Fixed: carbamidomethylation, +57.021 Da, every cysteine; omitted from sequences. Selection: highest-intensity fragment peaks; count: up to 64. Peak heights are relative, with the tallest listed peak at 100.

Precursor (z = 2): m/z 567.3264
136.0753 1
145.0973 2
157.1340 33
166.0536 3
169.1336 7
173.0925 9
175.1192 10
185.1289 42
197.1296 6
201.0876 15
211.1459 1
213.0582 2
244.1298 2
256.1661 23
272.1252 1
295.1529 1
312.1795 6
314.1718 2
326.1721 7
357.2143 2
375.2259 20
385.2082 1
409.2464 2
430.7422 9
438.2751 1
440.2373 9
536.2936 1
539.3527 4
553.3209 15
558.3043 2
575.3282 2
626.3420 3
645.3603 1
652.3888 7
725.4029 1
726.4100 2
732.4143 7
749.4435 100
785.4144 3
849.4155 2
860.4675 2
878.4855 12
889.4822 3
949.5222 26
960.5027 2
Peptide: ALAEPVLQHR, 99%
Theoretical neutral mass: 1132.6353 Da
Intensity explained: 91%
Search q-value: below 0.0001
From protein: MoxR, moxR protein (moxR, Q57BW2)
Protein positions: 300-309
Taxon: Brucella abortus
What each peak is: y1 at 175.12, y2 at 312.18, y3 at 440.24, y4 at 553.32, y5 at 652.39, y6 at 749.44, y6^2+ at 375.23, y7 at 878.49, y8 at 949.52, b2 at 185.13, b3 at 256.17, b4 at 385.21, y2-NH3 at 295.15, y4-NH3 at 536.29, y6-NH3 at 732.41, y7-H2O at 860.47, y7-H2O^2+ at 430.74, a2 at 157.13, a4 at 357.21, int(PV-CO) at 169.13, int(AE-CO) at 173.09, int(PV) at 197.13, int(AE) at 201.09, int(LAE) at 314.17, int(EPV) at 326.17, int(PVLQ) at 438.28, int(PVLQH) at 575.33

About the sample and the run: The sample was taken from Brucella abortus. Sample details: strain: 104-M; material: cells. Digest: trypsin. Tandem mass spectra were obtained on Q Exactive.